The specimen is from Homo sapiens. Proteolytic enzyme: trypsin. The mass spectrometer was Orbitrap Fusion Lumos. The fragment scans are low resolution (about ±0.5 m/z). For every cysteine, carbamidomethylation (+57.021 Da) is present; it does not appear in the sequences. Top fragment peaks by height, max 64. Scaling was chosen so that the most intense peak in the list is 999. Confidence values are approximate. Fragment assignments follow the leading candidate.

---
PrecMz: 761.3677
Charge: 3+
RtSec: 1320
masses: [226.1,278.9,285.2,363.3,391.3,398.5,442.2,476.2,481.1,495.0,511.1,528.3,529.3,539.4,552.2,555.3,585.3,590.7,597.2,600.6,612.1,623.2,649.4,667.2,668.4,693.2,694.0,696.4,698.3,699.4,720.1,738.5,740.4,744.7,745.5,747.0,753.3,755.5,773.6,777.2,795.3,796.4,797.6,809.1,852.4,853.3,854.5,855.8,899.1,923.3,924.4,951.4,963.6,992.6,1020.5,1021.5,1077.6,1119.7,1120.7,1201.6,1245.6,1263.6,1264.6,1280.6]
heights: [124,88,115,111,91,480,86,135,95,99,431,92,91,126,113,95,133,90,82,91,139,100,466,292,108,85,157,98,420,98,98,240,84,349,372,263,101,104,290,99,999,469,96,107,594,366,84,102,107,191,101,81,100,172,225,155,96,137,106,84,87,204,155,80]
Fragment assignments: 285.2 (y5^2+), 442.2 (y8^2+ +KGE), 744.7 (y16^2+), 795.3 (b9), 398.5 (b9^2+), 852.4 (b10 +G), 923.3 (b11 +A), 1020.5 (b12 +P), 511.1 (b12^2+), 539.4 (b13^2+ +G), 1245.6 (b15 +AP), 552.2 (y5-17), 698.3 (y6 or b8), 796.4 (b9 13C), 853.3 (b10 13C), 924.4 (b11 13C), 1021.5 (b12 13C)
Assignment: GPM(+15.99)GPKGGPGAPGAPGPKGESGDYK, 90%
Modifications: oxidation on M3 | Error: +0.7 ppm | Matched intensity: 46% | Bond coverage: 8 of 24 | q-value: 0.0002 | Neutral mass: 2281.081 Da | Order not fixed by the main ion series: G1-P9, A14-P15, G16-P17, K18-E20, S21-K25